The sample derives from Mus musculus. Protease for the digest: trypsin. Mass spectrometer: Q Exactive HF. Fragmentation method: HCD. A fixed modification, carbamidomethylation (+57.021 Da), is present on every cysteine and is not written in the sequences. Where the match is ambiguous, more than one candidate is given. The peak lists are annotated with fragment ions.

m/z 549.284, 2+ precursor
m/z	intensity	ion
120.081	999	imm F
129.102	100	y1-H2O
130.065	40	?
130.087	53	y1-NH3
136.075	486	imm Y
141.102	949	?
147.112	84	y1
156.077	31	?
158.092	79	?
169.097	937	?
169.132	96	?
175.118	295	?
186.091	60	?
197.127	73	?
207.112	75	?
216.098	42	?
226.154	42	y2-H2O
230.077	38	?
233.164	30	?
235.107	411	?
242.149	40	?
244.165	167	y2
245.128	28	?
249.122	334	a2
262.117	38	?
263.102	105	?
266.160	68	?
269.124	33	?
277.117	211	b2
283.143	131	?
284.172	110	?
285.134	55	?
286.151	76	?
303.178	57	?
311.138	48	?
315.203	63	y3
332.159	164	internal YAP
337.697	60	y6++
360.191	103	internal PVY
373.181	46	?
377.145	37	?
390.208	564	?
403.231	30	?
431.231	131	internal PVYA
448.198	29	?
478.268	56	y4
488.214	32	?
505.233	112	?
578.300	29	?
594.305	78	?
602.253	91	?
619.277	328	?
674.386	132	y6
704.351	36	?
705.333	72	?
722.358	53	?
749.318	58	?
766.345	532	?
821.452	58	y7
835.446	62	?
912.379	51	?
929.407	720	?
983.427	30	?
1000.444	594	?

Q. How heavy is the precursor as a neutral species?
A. Neutral mass = 2 × (m/z − 1.00728) = 1096.553 Da.

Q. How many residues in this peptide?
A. Length: 9 residues.

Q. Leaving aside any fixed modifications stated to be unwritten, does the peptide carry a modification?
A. No, none to report.

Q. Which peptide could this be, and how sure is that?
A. FEFPVYAPK
Posterior probability: 0.99

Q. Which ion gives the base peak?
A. That's imm F at m/z 120.081, in other words the immonium ion of phenylalanine.

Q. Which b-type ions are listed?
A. b2.

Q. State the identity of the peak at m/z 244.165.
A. Identity of m/z 244.165: y2 - the last 2 residues (PK), charge 1+.